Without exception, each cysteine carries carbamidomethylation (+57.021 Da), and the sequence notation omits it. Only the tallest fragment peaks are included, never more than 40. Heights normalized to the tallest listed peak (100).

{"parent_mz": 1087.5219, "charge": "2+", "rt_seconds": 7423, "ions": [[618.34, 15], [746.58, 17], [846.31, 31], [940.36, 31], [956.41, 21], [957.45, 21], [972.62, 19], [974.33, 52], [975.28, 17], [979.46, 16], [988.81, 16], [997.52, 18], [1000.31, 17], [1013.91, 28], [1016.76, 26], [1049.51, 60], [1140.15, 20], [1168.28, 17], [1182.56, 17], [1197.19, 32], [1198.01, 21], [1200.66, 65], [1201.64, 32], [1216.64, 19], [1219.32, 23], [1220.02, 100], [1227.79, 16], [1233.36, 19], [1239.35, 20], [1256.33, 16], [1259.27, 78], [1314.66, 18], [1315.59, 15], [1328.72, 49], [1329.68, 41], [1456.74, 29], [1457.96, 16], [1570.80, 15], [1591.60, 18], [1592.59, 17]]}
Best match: DIAGIIKNDFLQQNGYSDY
Confidence: very likely, 90%
Chemical formula: C97H144N24O33 | Calculated monoisotopic mass: 2173.0328 Da | Precursor error: -1.6 ppm | Cleavages seen: 6 of 18 | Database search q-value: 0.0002 | Protein match: V-type proton ATPase catalytic subunit A (vma1, P31406) | Organism: Schizosaccharomyces pombe | Measured neutral mass: 2173.029 Da
Fragment matches:
* 846.31 = y7
* 974.33 = y8
* 1591.60 = y13
* 940.36 = b9
* 1200.66 = b11
* 1328.72 = b12
* 1456.74 = b13
* 1570.80 = b14
* 956.41 = y8-H2O
* 1182.56 = b11-H2O
* 975.28 = y8 iso1
* 1201.64 = b11 iso1
* 1329.68 = b12 iso1
* 1592.59 = y13 iso1

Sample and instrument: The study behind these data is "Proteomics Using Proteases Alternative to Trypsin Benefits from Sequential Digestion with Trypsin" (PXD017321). The sample derives from Schizosaccharomyces pombe OY26. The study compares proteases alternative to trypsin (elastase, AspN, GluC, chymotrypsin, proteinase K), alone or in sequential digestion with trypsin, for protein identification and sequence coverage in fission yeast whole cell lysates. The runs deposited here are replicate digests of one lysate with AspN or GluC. enzyme=Asp-N. Measured on LTQ Orbitrap Elite (CID). MS2 resolution: low (0.5 m/z tolerance).